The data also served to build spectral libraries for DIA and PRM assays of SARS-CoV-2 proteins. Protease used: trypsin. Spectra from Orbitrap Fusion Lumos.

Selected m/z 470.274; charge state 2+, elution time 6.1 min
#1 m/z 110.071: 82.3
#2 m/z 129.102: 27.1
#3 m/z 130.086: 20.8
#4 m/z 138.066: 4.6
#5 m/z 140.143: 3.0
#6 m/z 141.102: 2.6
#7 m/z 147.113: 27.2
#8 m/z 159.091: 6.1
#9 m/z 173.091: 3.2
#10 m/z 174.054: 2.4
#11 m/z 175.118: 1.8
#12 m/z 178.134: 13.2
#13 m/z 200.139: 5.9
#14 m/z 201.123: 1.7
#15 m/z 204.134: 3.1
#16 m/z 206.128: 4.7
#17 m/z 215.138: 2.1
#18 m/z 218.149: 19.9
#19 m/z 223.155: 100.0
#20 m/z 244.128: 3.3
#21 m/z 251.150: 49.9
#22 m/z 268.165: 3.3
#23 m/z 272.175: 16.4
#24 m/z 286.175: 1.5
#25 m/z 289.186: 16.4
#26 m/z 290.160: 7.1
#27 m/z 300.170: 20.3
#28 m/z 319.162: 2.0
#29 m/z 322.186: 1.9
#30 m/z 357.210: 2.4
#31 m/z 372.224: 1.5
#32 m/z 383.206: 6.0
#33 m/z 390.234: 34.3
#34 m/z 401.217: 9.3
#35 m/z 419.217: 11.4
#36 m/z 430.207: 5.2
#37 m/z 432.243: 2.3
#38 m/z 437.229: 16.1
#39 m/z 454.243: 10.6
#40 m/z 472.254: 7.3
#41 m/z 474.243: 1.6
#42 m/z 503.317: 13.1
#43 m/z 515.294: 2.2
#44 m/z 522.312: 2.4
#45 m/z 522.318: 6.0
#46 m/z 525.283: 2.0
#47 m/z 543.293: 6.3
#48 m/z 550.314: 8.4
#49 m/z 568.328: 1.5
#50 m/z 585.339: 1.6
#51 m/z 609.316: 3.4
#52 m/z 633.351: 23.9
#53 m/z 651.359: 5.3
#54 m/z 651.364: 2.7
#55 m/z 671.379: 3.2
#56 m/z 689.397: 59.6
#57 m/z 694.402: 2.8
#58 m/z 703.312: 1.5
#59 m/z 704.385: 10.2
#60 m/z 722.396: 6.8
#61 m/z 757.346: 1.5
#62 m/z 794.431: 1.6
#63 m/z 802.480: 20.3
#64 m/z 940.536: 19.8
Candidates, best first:
- HIWITAAK - 0.99
Modified residues: none; Calculated monoisotopic mass: 938.5338 Da; Matched intensity: 85%; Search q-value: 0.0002; Observed mass: 938.533 Da
Peak assignments:
#1 m/z 110.071: 82.3 "imm(H)"
#2 m/z 129.102: 27.1 "y1-H2O"
#3 m/z 130.086: 20.8 "y1-NH3"
#4 m/z 138.066: 4.6 "unassigned"
#5 m/z 140.143: 3.0 "unassigned"
#6 m/z 141.102: 2.6 "unassigned"
#7 m/z 147.113: 27.2 "y1"
#8 m/z 159.091: 6.1 "imm(W)"
#9 m/z 173.091: 3.2 "internal TA"
#10 m/z 174.054: 2.4 "unassigned"
#11 m/z 175.118: 1.8 "unassigned"
#12 m/z 178.134: 13.2 "unassigned"
#13 m/z 200.139: 5.9 "y2-H2O"
#14 m/z 201.123: 1.7 "y2-NH3"
#15 m/z 204.134: 3.1 "unassigned"
#16 m/z 206.128: 4.7 "unassigned"
#17 m/z 215.138: 2.1 "internal IT"
#18 m/z 218.149: 19.9 "y2"
#19 m/z 223.155: 100.0 "a2"
#20 m/z 244.128: 3.3 "internal TAA"
#21 m/z 251.150: 49.9 "b2"
#22 m/z 268.165: 3.3 "internal ITA-H2O"
#23 m/z 272.175: 16.4 "internal IW-CO"
#24 m/z 286.175: 1.5 "internal ITA"
#25 m/z 289.186: 16.4 "y3"
#26 m/z 290.160: 7.1 "unassigned"
#27 m/z 300.170: 20.3 "internal IW"
#28 m/z 319.162: 2.0 "unassigned"
#29 m/z 322.186: 1.9 "unassigned"
#30 m/z 357.210: 2.4 "internal ITAA"
#31 m/z 372.224: 1.5 "y4-H2O"
#32 m/z 383.206: 6.0 "internal WIT-H2O"
#33 m/z 390.234: 34.3 "y4"
#34 m/z 401.217: 9.3 "internal WIT"
#35 m/z 419.217: 11.4 "b3-H2O"
#36 m/z 430.207: 5.2 "unassigned"
#37 m/z 432.243: 2.3 "unassigned"
#38 m/z 437.229: 16.1 "b3"
#39 m/z 454.243: 10.6 "unassigned"
#40 m/z 472.254: 7.3 "internal WITA"
#41 m/z 474.243: 1.6 "unassigned"
#42 m/z 503.317: 13.1 "y5"
#43 m/z 515.294: 2.2 "unassigned"
#44 m/z 522.312: 2.4 "unassigned"
#45 m/z 522.318: 6.0 "a4"
#46 m/z 525.283: 2.0 "unassigned"
#47 m/z 543.293: 6.3 "unassigned"
#48 m/z 550.314: 8.4 "b4"
#49 m/z 568.328: 1.5 "unassigned"
#50 m/z 585.339: 1.6 "unassigned"
#51 m/z 609.316: 3.4 "unassigned"
#52 m/z 633.351: 23.9 "b5-H2O"
#53 m/z 651.359: 5.3 "b5"
#54 m/z 651.364: 2.7 "unassigned"
#55 m/z 671.379: 3.2 "y6-H2O"
#56 m/z 689.397: 59.6 "y6"
#57 m/z 694.402: 2.8 "a6"
#58 m/z 703.312: 1.5 "unassigned"
#59 m/z 704.385: 10.2 "b6-H2O"
#60 m/z 722.396: 6.8 "b6"
#61 m/z 757.346: 1.5 "unassigned"
#62 m/z 794.431: 1.6 "unassigned"
#63 m/z 802.480: 20.3 "y7"
#64 m/z 940.536: 19.8 "unassigned"